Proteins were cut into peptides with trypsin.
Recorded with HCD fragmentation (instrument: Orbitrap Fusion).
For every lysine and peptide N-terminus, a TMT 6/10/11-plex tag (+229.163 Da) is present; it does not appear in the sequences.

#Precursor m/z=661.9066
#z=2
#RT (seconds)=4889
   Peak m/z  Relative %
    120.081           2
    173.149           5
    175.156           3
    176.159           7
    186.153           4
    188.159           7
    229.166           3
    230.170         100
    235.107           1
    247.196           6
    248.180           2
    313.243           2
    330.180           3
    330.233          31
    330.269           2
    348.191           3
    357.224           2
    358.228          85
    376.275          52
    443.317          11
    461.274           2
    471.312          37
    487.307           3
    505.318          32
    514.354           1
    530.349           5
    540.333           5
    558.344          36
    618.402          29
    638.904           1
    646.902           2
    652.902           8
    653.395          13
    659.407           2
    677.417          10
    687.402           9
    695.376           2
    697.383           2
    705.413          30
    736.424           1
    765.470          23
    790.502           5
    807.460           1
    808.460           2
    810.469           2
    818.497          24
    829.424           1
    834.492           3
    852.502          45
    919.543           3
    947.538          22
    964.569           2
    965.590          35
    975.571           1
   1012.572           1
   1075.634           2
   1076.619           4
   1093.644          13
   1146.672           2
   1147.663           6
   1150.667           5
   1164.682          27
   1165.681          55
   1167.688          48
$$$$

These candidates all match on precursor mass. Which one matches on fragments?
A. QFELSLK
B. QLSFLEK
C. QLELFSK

Answer B: QLSFLEK.

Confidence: high
Matched peaks: intact tag (230.170) | b1 (358.228) | y1 (376.275) | y5 (852.502) | b2 (471.312) | b3 (558.344) | y6 (965.590) | y2 (505.318) | a1 (330.233) | b4 (705.413) | y3 (618.402) | b5 (818.497) | y4 (765.470) | b6 (947.538) | prec-NH3++ (653.395) | a2 (443.317) | a4 (677.417) | b4-H2O (687.402) | prec-H2O++ (652.902) | a5 (790.502) | b3-H2O (540.333) | a3 (530.349) | a6 (919.543) | y2-H2O (487.307) | int. LSF-H2O (330.180) | y5-H2O (834.492) | int. LSF (348.191) | F immonium (120.081) | int. LSFL (461.274) | int. SF (235.107)